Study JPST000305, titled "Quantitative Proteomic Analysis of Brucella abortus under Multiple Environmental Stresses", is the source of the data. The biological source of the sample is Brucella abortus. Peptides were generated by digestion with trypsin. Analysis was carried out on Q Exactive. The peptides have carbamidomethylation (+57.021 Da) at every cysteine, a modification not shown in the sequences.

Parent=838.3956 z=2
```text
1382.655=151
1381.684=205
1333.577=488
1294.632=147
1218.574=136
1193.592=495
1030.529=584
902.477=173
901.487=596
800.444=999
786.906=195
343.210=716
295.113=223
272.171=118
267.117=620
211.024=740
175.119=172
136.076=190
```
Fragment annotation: [(175.119, "y1"), (272.171, "y2"), (800.444, "y7"), (901.487, "y8"), (1030.529, "y9"), (1193.592, "y10"), (1294.632, "y11"), (1381.684, "y12"), (295.113, "b2"), (267.117, "a2"), (136.076, "Y immonium")]
Putative peptide: MYSTYETPFVGQPR (99%)
PTMs: none | Chemical formula: C76H110N18O23S | Mass error: +3.3 ppm | Bond coverage: 8 of 13 | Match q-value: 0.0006 | Protein match: Carbamoyl phosphate synthase large chain (carB, Q57C24) | Protein positions: 597-610 | Species: Brucella abortus | Measured neutral mass: 1674.777 Da | Residues whose order the peaks leave open: M1-Y2, P8-Q12